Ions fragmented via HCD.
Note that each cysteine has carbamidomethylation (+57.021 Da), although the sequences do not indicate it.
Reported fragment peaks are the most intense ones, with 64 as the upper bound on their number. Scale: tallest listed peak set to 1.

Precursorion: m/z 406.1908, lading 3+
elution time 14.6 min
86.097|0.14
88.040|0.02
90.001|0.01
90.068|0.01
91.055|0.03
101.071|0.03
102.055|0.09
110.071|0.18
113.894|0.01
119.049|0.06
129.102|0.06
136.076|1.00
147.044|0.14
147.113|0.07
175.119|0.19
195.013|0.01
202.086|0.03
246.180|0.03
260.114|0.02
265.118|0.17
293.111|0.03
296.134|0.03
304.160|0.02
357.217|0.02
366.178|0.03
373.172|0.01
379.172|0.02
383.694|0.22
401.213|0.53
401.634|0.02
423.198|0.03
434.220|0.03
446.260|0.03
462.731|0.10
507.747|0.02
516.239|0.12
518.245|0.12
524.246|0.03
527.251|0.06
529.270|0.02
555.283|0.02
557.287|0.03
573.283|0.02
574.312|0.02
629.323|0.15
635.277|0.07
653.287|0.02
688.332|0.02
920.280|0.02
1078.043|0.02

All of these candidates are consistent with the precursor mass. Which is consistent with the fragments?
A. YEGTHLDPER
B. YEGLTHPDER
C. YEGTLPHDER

The answer is YEGTHLDPER, option A. Match counts for b and y ions: 10 for A, 7 for B and 7 for C.

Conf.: 0.99
Ion assignments:
86.097 imm(L/I)
88.040 imm(D)
102.055 imm(E)
110.071 imm(H)
136.076 imm(Y)
175.119 y1
265.118 a2
293.111 b2
296.134 int(GTH)
304.160 y2
366.178 int(HLD)
383.694 y6^2+
401.213 y3
434.220 y7^2+
462.731 y8^2+
516.239 y4
518.245 y9-H2O^2+
527.251 y9^2+
629.323 y5